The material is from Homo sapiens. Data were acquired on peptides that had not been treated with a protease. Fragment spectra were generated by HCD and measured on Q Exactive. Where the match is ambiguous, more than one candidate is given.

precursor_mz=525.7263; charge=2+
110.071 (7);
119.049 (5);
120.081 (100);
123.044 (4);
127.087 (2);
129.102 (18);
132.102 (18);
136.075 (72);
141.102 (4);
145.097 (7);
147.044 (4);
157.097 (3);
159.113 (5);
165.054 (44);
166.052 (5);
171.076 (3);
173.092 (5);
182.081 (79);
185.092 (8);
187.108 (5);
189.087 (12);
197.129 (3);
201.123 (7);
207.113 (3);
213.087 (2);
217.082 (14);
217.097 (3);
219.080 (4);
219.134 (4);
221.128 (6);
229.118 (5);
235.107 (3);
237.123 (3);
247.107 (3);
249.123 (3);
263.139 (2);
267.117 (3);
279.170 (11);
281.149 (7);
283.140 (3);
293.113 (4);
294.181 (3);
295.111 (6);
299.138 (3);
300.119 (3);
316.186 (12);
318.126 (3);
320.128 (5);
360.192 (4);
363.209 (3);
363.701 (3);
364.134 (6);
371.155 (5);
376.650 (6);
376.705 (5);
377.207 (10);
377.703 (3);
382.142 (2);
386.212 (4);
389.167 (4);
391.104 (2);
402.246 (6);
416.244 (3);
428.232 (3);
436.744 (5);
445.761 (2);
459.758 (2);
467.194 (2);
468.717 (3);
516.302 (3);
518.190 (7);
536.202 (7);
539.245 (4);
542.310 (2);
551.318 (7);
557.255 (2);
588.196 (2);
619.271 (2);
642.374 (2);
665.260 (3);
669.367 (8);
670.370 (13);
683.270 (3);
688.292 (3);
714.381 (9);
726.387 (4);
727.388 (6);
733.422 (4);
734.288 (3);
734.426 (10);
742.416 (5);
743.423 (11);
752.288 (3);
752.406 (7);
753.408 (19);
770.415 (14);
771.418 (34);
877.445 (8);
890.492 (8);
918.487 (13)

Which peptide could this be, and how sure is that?
SETAM(+15.99)FSVY (confidence 0.99)

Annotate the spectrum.
182.081: y1 | 281.149: y2 | 217.082: b2 | 318.126: b3 | 389.167: b4 | 536.202: b5 | 683.270: b6 | 263.139: y2-H2O | 300.119: b3-H2O | 371.155: b4-H2O | 518.190: b5-H2O | 619.271: b6-CH4SO | 665.260: b6-H2O | 752.288: b7-H2O | 189.087: a2 | 320.128: int TAM(+15.99) | 364.134: int M(+15.99)FS-H2O | 382.142: int M(+15.99)FS | 467.194: int TAM(+15.99)F | 120.081: imm(F) | 136.075: imm(Y)

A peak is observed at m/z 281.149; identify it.
m/z 281.149 is y2: the last 2 residues (VY), charge 1+.